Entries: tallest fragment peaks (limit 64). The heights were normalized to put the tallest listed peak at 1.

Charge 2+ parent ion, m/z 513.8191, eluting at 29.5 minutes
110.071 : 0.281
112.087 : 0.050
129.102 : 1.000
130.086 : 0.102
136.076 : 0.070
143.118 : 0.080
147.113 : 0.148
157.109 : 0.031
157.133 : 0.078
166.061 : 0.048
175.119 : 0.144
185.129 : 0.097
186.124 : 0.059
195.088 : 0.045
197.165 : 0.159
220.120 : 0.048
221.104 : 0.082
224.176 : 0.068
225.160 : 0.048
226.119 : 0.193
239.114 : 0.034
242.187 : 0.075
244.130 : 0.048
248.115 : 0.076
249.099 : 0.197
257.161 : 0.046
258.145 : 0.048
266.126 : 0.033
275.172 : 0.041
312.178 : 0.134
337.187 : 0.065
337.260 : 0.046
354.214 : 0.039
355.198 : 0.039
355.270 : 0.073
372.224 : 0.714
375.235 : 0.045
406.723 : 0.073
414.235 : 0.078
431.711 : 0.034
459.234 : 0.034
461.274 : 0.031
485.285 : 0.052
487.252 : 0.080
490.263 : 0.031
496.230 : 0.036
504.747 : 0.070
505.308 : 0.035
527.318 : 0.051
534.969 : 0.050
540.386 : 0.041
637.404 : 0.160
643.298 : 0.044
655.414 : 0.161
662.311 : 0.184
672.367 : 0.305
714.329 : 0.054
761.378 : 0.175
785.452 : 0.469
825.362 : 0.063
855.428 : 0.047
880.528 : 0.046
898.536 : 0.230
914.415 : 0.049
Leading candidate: KLIGKDPQK - 99%
Modified residues: none
Calculated monoisotopic mass: 1025.6233 Da
Error: +0.3 ppm
Bonds covered: 7 of 8
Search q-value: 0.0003
Precursor neutral mass: 1025.624 Da
Fragment ions:
- y(1)-H2O+, 129.102
- y(1)-NH3+, 130.086
- y(1)+, 147.113
- internal-GK, 186.124
- b(2)-H2O+, 224.176
- b(2)-NH3+, 225.160
- internal-PQ, 226.119
- b(2)+, 242.187
- y(4)++, 244.130
- y(2)-H2O+, 257.161
- y(2)-NH3+, 258.145
- y(2)+, 275.172
- b(3)-H2O+, 337.260
- y(3)-H2O+, 354.214
- y(3)-NH3+, 355.198
- b(3)+, 355.270
- y(3)+, 372.224
- internal-IGKD, 414.235
- y(4)+, 487.252
- prec-NH3++, 505.308
- b(5)+, 540.386
- b(6)-H2O+, 637.404
- b(6)+, 655.414
- y(6)+, 672.367
- y(7)+, 785.452
- b(8)+, 880.528
- y(8)+, 898.536

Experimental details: Protein digestion was performed with trypsin. Instrument used: Orbitrap Exploris 480. Fragmentation used: HCD.